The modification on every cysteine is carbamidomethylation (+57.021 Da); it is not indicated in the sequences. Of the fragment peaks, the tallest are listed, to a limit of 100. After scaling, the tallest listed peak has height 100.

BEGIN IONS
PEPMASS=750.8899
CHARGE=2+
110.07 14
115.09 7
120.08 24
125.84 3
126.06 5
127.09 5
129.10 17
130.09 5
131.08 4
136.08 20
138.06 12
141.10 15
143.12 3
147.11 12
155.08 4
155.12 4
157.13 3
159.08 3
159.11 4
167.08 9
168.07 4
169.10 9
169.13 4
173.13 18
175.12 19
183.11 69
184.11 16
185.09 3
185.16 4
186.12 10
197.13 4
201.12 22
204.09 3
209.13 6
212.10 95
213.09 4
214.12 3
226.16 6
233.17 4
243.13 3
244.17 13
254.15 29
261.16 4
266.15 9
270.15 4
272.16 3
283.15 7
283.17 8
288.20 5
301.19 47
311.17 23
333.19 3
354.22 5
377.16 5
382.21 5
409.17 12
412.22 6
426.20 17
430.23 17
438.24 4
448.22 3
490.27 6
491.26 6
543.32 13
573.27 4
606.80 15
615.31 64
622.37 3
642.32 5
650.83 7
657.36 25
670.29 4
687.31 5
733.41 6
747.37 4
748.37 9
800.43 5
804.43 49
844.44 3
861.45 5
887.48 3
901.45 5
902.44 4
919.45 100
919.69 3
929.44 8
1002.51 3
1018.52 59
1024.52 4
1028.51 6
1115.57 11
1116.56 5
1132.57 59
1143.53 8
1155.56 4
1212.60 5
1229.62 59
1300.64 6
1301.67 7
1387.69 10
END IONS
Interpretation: ISAPNVDFNLEGPK 0.99
Molecular formula: C67H105N17O22; Calculated mass: 1499.7620 Da; Matched intensity: 75%; Bond coverage: 13 of 13; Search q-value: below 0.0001; From protein: Neuroblast differentiation-associated protein AHNAK (AHNAK, Q09666); Residues: 5447-5460; Organism: Homo sapiens; Precursor neutral mass: 1499.765 Da; Order not fixed by the main ion series: none
What each peak is: [(919.45, "y8"), (212.10, "internal PN"), (183.11, "b2-H2O"), (615.31, "y11²⁺"), (1018.52, "y9"), (1229.62, "y11"), (1132.57, "y10"), (804.43, "y7"), (301.19, "y3"), (254.15, "b3-H2O"), (657.36, "y6"), (120.08, "imm. F"), (311.17, "internal PNV"), (201.12, "b2"), (173.13, "a2"), (430.23, "y4"), (129.10, "y1-H2O"), (426.20, "internal PNVD"), (184.11, "internal PN-CO"), (606.80, "y11-NH3²⁺"), (141.10, "internal AP-CO"), (543.32, "y5"), (244.17, "y2"), (147.11, "y1"), (186.12, "internal NV-CO"), (1387.69, "y13"), (169.10, "internal AP"), (650.83, "y12²⁺"), (226.16, "y2-H2O"), (412.22, "y4-H2O"), (127.09, "internal GP-CO"), (1212.60, "y11-NH3"), (130.09, "y1-NH3"), (642.32, "y12-NH3²⁺"), (901.45, "y8-H2O"), (687.31, "internal PNVDFN"), (382.21, "internal APNV"), (155.08, "internal GP"), (573.27, "internal PNVDF"), (131.08, "internal SA-CO"), (214.12, "internal NV"), (159.08, "internal SA"), (272.16, "b3"), (243.13, "internal LE")]

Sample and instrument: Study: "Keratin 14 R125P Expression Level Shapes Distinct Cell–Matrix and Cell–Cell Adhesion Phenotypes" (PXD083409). The sample was prepared from Homo sapiens. Recorded for this sample: material: integrin adhesion complexes from keratinocytes; time: 72 h culture; extract: DTBP-crosslinked integrin adhesion complex isolation, in-gel trypsin digestion. Proteins were proteolysed with trypsin. The experiment used Q Exactive HF as its mass spectrometer.